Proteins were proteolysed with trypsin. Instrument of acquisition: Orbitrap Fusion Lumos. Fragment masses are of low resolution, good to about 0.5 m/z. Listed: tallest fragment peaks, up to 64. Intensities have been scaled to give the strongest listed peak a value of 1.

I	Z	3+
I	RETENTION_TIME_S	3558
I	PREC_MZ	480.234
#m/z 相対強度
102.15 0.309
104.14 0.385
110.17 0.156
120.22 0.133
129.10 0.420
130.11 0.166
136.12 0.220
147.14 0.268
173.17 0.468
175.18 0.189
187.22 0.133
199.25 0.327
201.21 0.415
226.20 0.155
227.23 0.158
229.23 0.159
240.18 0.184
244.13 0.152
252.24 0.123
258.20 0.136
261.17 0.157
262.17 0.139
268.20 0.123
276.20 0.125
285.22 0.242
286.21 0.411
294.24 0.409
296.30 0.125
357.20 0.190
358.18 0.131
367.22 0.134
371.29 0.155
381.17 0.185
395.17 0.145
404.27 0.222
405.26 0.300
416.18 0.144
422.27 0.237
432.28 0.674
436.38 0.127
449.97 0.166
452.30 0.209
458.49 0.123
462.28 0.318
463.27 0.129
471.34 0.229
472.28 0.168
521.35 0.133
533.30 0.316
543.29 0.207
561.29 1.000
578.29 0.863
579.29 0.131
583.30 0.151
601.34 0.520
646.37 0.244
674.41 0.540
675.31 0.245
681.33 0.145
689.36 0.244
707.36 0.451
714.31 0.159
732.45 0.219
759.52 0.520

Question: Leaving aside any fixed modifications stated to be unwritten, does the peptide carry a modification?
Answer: The answer is no.

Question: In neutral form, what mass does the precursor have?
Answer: The expression (m/z − 1.00728) × 3 evaluates to 1437.680 Da.

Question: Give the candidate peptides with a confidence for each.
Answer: DKLDEMEGVQFK (prob. 0.99)

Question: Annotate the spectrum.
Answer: imm. M 104.14; imm. F 120.22; y1-H2O 129.10; y1 147.14; b2 244.13; y4++ 261.17; y2-H2O 276.20; y2 294.24; b3 357.20; y3-H2O 404.27; y3 422.27; y4 521.35; y5 578.29; y5 isotope 579.29; b5-H2O 583.30; b5 601.34; y6 707.36; b6-H2O 714.31; b6 732.45

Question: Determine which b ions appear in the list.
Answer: b2, b3, b5 and b6.

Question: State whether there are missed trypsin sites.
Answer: 1; cleavage was missed after K2.

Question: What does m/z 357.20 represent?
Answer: m/z 357.20 = b3; the first 3 residues (DKL), charge 1+.

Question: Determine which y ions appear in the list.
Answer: y1, y2, y3, y4, y5 and y6.